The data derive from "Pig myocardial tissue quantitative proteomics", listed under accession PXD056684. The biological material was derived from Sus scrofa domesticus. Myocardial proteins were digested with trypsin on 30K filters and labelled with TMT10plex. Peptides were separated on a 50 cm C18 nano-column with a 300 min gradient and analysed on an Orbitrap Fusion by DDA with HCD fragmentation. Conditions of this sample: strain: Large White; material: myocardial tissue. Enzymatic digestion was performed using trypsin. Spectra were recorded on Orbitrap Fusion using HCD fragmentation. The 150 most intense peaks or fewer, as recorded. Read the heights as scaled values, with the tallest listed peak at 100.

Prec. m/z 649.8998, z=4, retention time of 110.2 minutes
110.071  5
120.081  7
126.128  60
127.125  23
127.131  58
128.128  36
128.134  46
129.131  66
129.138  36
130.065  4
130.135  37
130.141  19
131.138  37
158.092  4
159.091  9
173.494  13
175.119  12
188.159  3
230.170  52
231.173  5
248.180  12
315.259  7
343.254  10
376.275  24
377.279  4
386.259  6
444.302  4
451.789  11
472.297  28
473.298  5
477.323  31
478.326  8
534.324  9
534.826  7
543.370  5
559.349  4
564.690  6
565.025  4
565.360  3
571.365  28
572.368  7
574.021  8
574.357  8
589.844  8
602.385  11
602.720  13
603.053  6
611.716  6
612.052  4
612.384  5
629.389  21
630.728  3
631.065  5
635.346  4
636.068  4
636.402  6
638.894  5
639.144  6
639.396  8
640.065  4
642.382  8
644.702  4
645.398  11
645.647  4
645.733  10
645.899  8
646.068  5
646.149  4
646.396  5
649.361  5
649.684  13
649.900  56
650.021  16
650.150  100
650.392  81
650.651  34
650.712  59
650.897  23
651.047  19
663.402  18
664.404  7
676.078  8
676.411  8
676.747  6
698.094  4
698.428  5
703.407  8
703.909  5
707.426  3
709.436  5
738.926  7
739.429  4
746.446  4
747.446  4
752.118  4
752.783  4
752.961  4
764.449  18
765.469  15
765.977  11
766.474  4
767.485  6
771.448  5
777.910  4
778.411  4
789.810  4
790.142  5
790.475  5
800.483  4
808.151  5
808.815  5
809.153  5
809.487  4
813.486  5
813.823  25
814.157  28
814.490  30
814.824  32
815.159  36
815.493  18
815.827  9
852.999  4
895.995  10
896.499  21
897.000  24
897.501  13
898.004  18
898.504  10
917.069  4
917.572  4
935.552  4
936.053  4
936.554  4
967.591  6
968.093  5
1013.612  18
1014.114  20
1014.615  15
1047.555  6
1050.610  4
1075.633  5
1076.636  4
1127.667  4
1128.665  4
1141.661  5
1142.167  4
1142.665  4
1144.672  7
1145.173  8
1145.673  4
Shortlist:
1. (+229.16)-IEVPVSGRPK(+229.16)PTITWTK(+229.16)	0.99
Mods: a TMT 6/10/11-plex tag on the N-terminus, a TMT 6/10/11-plex tag on K10 and a TMT 6/10/11-plex tag on K17
Molecular formula: C112[13C]12H205N26[15N]3O30
Calculated monoisotopic mass: 2595.5721 Da
Precursor error: -0.8 ppm
Share of listed intensity explained: 55%
Bond coverage: 11 of 16
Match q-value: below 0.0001
Peak annotations:
- reporter, 126.128
- reporter, 127.125
- reporter, 127.131
- reporter, 128.128
- reporter, 128.134
- reporter, 129.131
- reporter, 129.138
- reporter, 130.135
- reporter, 130.141
- reporter, 131.138
- Imm-W, 159.091
- cleaved tag, 230.170
- cleaved tag isotope, 231.173
- a1, 315.259
- b1, 343.254
- y1, 376.275
- y1 isotope, 377.279
- a2, 444.302
- b2, 472.297
- b2 isotope, 473.298
- y2, 477.323
- y2 isotope, 478.326
- b8^2, 534.324
- b8^2 isotope, 534.826
- a3, 543.370
- b3, 571.365
- b3 isotope, 572.368
- b12^3, 574.021
- b12^3 isotope, 574.357
- b13^3, 611.716
- b13^3 isotope, 612.052
- b13^3 2nd isotope, 612.384
- b14^3, 645.398
- parent-NH3^4, 645.647
- b14^3 isotope, 645.733
- parent-NH3^4 isotope, 645.899
- b14^3 2nd isotope, 646.068
- parent-NH3^4 2nd isotope, 646.149
- parent-NH3^4 3rd isotope, 646.396
- parent^4, 649.900
- parent^4 isotope, 650.150
- y3, 663.402
- y3 isotope, 664.404
- y14^3, 676.078
- y14^3 isotope, 676.411
- y14^3 2nd isotope, 676.747
- b15^3, 707.426
- y4-H2O, 746.446
- y16^3, 752.118
- b10-NH3^2, 752.961
- y4, 764.449
- y9^2, 765.469
- y9^2 isotope, 765.977
- y9^2 2nd isotope, 766.474
- b5, 767.485
- b13^2, 917.069
- b13^2 isotope, 917.572
- b14^2, 967.591
- b14^2 isotope, 968.093
- y14^2, 1013.612
- y14^2 isotope, 1014.114
- y14^2 2nd isotope, 1014.615
- b8-NH3, 1050.610
- y7, 1075.633
- y7 isotope, 1076.636
- y16^2, 1127.667